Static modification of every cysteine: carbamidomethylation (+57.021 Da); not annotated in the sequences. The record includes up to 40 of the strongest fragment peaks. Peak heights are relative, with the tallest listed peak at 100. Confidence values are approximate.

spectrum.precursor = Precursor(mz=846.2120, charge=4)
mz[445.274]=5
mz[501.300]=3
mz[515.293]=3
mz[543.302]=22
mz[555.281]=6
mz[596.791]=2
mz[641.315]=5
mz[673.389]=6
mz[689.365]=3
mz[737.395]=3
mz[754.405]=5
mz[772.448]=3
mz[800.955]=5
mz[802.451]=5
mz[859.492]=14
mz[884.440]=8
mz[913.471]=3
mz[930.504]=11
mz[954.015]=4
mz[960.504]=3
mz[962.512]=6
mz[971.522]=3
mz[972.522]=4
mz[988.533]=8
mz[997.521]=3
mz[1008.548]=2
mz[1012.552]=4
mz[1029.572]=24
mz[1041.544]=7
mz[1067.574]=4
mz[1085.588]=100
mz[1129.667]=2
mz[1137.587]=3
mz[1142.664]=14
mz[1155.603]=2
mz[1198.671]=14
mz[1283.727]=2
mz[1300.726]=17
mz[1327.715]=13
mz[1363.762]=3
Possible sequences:
1. VQIKFEQGVIGTPQLTDSIEIPESVEVLGQK (prob. 90%)
Mods: none
Calculated monoisotopic mass: 3380.8079 Da
Share of listed intensity explained: 82%
Backbone bonds with an ion: 13 of 30
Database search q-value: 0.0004
Neutral mass: 3380.819 Da
Stretches of unproven order: V1-G8, G11-T12, P13-S18, E26-V27, L28-K31
Peak identities:
m/z 445.274: y4
m/z 515.293: b9++
m/z 543.302: y10++
m/z 555.281: internal-PQLTD
m/z 641.315: internal-PESVEV
m/z 673.389: y6
m/z 772.448: y7
m/z 859.492: y8
m/z 913.471: b8-NH3
m/z 930.504: b8
m/z 962.512: b18-H2O++
m/z 971.522: b18++
m/z 988.533: y9
m/z 1012.552: b9-NH3
m/z 1029.572: b9
m/z 1041.544: y19++
m/z 1067.574: y10-H2O
m/z 1085.588: y10
m/z 1142.664: b10
m/z 1198.671: y11
m/z 1300.726: b12
m/z 1327.715: y12

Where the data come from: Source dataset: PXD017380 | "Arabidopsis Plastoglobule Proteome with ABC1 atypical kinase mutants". The sample under study is from Arabidopsis thaliana. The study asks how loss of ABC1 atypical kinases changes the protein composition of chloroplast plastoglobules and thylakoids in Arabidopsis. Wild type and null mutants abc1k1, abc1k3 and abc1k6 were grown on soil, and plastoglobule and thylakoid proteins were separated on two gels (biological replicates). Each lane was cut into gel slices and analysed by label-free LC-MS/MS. Conditions of this sample: strain: Col-0; time: 2.5 weeks growth; medium: soil, 16 hour photoperiod. Digestion: trypsin. The mass spectrometer used for acquisition was Q Exactive.